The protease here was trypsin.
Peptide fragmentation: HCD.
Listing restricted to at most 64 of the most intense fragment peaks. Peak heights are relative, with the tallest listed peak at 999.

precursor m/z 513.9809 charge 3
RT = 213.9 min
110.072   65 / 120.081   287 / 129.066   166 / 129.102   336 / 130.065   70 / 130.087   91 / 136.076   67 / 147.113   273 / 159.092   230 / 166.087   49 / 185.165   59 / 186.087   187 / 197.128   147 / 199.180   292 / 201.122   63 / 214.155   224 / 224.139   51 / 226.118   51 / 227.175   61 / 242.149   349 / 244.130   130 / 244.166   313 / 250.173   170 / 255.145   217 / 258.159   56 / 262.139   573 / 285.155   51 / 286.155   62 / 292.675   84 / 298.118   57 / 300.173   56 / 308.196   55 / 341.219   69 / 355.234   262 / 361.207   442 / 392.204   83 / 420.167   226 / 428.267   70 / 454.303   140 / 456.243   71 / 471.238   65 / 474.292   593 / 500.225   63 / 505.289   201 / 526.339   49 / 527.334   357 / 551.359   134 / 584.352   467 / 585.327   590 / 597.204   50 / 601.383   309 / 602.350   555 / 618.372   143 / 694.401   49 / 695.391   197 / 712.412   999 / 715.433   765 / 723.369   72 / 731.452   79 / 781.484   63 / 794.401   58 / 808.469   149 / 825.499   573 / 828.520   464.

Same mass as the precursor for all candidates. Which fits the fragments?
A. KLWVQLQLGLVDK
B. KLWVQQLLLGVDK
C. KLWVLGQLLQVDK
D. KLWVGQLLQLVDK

Choose D, KLWVGQLLQLVDK.

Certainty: secure, 99%
Explained peaks: y1 at 147.113 | y2 at 262.139 | y3 at 361.207 | y4 at 474.292 | y5 at 602.350 | y6 at 715.433 | y7 at 828.520 | b3 at 428.267 | b4 at 527.334 | b5 at 584.352 | b6 at 712.412 | b7 at 825.499 | y1-H2O at 129.102 | y1-NH3 at 130.087 | y2-H2O at 244.130 | y5-NH3 at 585.327 | y5-H2O++ at 292.675 | b6-H2O at 694.401 | b6-NH3 at 695.391 | b7-NH3 at 808.469 | internal GQ at 186.087 | internal LL-CO at 199.180 | internal QL-CO at 214.155 | internal LL at 227.175 | internal QL at 242.149 | internal WV-CO at 258.159 | internal VGQ at 285.155 | internal WV at 286.155 | internal LW at 300.173 | internal QLV at 341.219 | internal QLL at 355.234 | internal LQLV at 454.303 | internal QLVD at 456.243 | internal WVGQ at 471.238 | imm W at 159.092